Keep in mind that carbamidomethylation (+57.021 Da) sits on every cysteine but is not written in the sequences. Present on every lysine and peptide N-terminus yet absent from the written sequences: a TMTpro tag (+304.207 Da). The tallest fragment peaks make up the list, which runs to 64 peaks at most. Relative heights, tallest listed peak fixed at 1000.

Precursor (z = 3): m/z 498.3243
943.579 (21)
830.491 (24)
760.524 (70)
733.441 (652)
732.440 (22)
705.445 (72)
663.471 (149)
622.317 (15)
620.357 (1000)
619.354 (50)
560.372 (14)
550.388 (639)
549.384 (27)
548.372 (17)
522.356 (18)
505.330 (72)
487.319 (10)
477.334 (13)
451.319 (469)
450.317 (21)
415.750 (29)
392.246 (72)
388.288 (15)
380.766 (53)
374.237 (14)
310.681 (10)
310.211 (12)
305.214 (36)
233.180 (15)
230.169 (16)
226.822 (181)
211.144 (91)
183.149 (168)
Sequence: SIDLPIVK
Estimated confidence: 99%
Modified residues: only the fixed ones; Monoisotopic mass: 1491.9522 Da; Mass error: -0.7 ppm; Explained intensity: 89%; From protein: Ribosomal-protein-alanine acetyltransferase (Bd2558, Q6MK55); Protein's organism: Bdellovibrio bacteriovorus
Fragment ions:
- 183.149: int LP-CO
- 211.144: int LP
- 305.214: intact tag
- 310.211: int PIV
- 380.766: y4^2
- 392.246: b1
- 451.319: y1
- 477.334: a2
- 487.319: b2-H2O
- 505.330: b2
- 550.388: y2
- 620.357: b3
- 663.471: y3
- 705.445: a4
- 733.441: b4
- 760.524: y4
- 830.491: b5
- 943.579: b6

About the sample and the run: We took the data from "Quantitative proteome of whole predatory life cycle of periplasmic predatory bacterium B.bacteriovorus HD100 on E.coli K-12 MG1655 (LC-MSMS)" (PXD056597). Biological source: Bdellovibrio bacteriovorus HD100. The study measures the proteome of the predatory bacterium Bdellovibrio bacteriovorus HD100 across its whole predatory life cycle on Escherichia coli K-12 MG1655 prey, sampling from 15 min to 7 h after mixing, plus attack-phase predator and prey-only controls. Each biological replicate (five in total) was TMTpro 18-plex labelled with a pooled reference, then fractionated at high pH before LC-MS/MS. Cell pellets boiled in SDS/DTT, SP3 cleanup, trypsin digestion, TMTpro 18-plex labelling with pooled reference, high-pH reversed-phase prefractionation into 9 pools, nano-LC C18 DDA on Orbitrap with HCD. Conditions of this sample: strain: HD100 and K-12 MG1655; material: cell pellet; genotype: wild type; medium: Ca/HEPES buffer. Proteins were subjected to digestion with trypsin. These spectra were measured on Orbitrap Fusion Lumos.